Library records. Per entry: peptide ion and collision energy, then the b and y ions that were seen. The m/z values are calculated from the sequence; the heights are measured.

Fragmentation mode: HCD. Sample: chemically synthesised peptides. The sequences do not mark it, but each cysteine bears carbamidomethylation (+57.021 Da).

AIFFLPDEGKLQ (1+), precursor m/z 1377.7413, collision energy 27
332.197|130 <b3>, 388.255|40 <y3>, 445.277|120 <y4>, 479.265|240 <b4>,
574.320|140 <y5>, 592.349|130 <b5>, 689.402|20 <b6>, 786.399|999 <y7>,
899.483|140 <y8>, 933.472|60 <b8>, 990.493|30 <b9>, 1046.552|70 <y9>,
1118.588|80 <b10>, 1193.620|90 <y10>, 1231.672|350 <b11>

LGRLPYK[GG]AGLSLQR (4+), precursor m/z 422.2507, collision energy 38
171.113|70 <b2>, 175.119|450 <y1>, 220.653|40 <b4^2>, 269.179|60 <b5^2>,
303.178|649 <y2>, 327.214|430 <b3>, 416.262|450 <y3>, 440.298|220 <b4>,
493.791|30 <y8^2>, 503.294|999 <y4>, 616.378|130 <y5>, 673.399|480 <y6>,
700.414|190 <b6>, 744.436|370 <y7>, 942.552|30 <b7>, 986.574|30 <y8>,
1013.589|20 <b8>, 1070.611|30 <b9>

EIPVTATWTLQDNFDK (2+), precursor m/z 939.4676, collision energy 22
243.134|23 <b2>, 439.255|11 <b4>, 540.303|11 <b5>, 611.340|11 <b6>,
638.278|23 <y5>, 712.388|23 <b7>, 766.337|34 <y6>, 818.404|999 <y14^2>,
879.421|34 <y7>, 898.467|11 <b8>, 980.468|69 <y8>, 1166.548|69 <y9>,
1267.595|92 <y10>, 1338.632|57 <y11>, 1439.680|92 <y12>, 1635.801|57 <y14>

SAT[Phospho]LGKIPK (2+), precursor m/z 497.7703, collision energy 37
147.113|180 <y1>, 159.076|160 <b2>, 244.166|999 <y2>, 328.229|20 <y6^2>,
340.090|90 <b3>, 357.250|110 <y3>, 485.345|30 <y4>, 542.366|380 <y5>,
655.450|170 <y6>, 751.375|20 <b7>

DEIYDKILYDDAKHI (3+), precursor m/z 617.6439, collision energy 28
132.102|110 <y1>, 245.077|819 <b2>, 269.161|240 <y2>, 358.161|120 <b3>,
431.209|170 <y7^2>, 468.293|50 <y4>, 487.751|100 <y8^2>, 583.320|130 <y5>,
608.340|190 <y10^2>, 665.854|250 <y11^2>, 698.347|230 <y6>, 747.385|999 <y12^2>,
764.346|90 <b6>, 803.927|609 <y13^2>, 861.410|290 <y7>, 877.430|140 <b7>,
974.494|180 <y8>, 990.514|130 <b8>

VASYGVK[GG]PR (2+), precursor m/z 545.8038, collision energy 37
171.113|310 <b2>, 175.119|60 <y1>, 258.145|100 <b3>, 272.172|240 <y2>,
307.193|10 <y4^2>, 335.703|30 <y5^2>, 417.235|50 <y6^2>, 514.310|280 <y3>,
613.378|190 <y4>, 670.399|999 <y5>, 833.463|300 <y6>, 920.495|639 <y7>,
991.532|240 <y8>

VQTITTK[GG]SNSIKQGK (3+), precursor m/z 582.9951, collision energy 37
147.113|200 <y1>, 204.134|609 <y2>, 228.134|929 <b2>, 329.182|280 <b3>,
332.193|599 <y3>, 431.243|80 <y8^2>, 460.288|739 <y4>, 543.314|50 <b5>,
552.312|330 <y9^2>, 573.372|230 <y5>, 602.836|370 <y10^2>, 644.349|230 <b11^2>,
653.360|619 <y11^2>, 660.404|320 <y6>, 709.902|120 <y12^2>, 760.426|140 <y13^2>,
774.447|340 <y7>, 861.479|999 <y8>, 1103.617|310 <y9>, 1204.664|210 <y10>,
1305.712|290 <y11>

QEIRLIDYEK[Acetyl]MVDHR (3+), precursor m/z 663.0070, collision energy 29
156.593|30 <y2^2>, 175.119|190 <y1>, 258.108|80 <b2>, 263.640|20 <y4^2>,
312.178|999 <y2>, 329.160|80 <y5^2>, 414.213|270 <y6^2>, 427.205|250 <y3>,
434.748|20 <b7^2>, 478.735|30 <y7^2>, 526.273|410 <y4>, 560.266|140 <y8^2>,
665.854|140 <b10^2>, 753.462|80 <b6>, 808.914|30 <y12^2>, 827.419|340 <y6>,
865.456|130 <y13^2>, 868.489|350 <b7>, 929.978|30 <y14^2>, 956.462|120 <y7>,
1031.552|110 <b8>, 1160.595|360 <b9>, 1330.700|40 <b10>

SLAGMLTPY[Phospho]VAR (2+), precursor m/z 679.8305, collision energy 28
175.119|40 <y1>, 201.123|350 <b2>, 272.160|80 <b3>, 329.182|50 <b4>,
393.681|50 <y6^2>, 460.222|120 <b5>, 573.307|40 <b6>, 685.307|879 <y5>,
786.355|999 <y6>, 899.439|519 <y7>, 1030.479|160 <y8>, 1087.501|370 <y9>,
1158.538|290 <y10>

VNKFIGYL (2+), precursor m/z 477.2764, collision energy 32
132.102|999 <y1>, 214.119|92 <b2>, 295.165|321 <y2>, 342.214|103 <b3>,
352.187|69 <y3>, 465.271|69 <y4>, 489.282|195 <b4>, 602.366|115 <b5>,
612.339|115 <y5>, 659.388|195 <b6>, 740.434|264 <y6>, 822.451|126 <b7>,
854.477|344 <y7>

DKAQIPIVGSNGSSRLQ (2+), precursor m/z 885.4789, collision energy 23
147.076|40 <y1>, 244.129|70 <b2>, 315.166|40 <b3>, 443.225|120 <b4>,
556.309|649 <b5>, 607.828|60 <y12^2>, 647.347|10 <y6>, 653.362|30 <b6>,
664.370|10 <y13^2>, 728.399|20 <y14^2>, 755.902|40 <b15^2>, 761.390|20 <y7>,
763.918|40 <y15^2>, 766.446|60 <b7>, 812.444|90 <b16^2>, 827.965|140 <y16^2>,
848.422|30 <y8>, 865.514|120 <b8>, 905.444|200 <y9>, 1004.512|90 <y10>,
1117.596|30 <y11>, 1214.649|999 <y12>, 1327.733|70 <y13>, 1455.791|10 <y14>

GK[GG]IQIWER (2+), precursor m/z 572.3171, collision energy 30
175.119|120 <y1>, 300.167|260 <b2>, 304.162|100 <y2>, 413.251|170 <b3>,
422.737|10 <y6^2>, 490.241|390 <y3>, 541.309|50 <b4>, 543.806|120 <y7^2>,
603.325|280 <y4>, 654.393|60 <b5>, 731.383|679 <y5>, 840.473|20 <b6>,
844.468|999 <y6>